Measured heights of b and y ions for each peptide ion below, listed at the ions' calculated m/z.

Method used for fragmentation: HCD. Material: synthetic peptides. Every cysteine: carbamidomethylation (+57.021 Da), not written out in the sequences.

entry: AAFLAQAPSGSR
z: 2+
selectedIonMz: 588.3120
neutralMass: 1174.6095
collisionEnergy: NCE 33
          mz      rel_int   Annotation
    143.0815            7           b2
    175.1190           52           y1
    290.1499           47           b3
    403.2340            7           b4
    503.2572           48           y5
    574.2944           37           y6
    702.3529           58           y7
    773.3900          100           y8
    886.4741           35           y9
$$$$

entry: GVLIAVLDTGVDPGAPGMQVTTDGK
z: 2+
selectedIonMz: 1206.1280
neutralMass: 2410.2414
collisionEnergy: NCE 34
          mz      rel_int   Annotation
    147.1128           10           y1
    157.0972            8           b2
    204.1343            6           y2
    270.1812           39           b3
    319.1612           10           y3
    383.2653           12           b4
    420.2089           10           y4
    454.3024           28           b5
    521.2566           17           y5
    553.3708           17           b6
    620.3250            8           y6
    748.3835            6           y7
   1033.4983          100          y10
   1104.5354            7          y11
   1258.6096           74          y13
$$$$

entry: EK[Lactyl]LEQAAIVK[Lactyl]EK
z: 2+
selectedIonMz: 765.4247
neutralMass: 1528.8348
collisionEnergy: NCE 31
          mz      rel_int   Annotation
    147.1128           36           y1
    276.1554           15           y2
    330.1660          100           b2
    415.7527            1         y7++
    421.7163            1         b7++
    443.2500           41           b3
    476.2715           72           y3
    478.2584            3         b8++
    544.3033            1         y9++
    572.2926            7           b4
    575.3399           71           y4
    600.8453            1        y10++
    688.4240           32           y5
    692.3719            1        b11++
    700.3512            5           b5
    700.9034            2        y11++
    759.4611           60           y6
    771.3883            5           b6
    830.4982           54           y7
    842.4254            5           b7
    955.5095            1           b8
    958.5568           43           y8
   1087.5994           60           y9
   1200.6835           57          y10
   1254.6940            1          b10
   1383.7366            1          b11
$$$$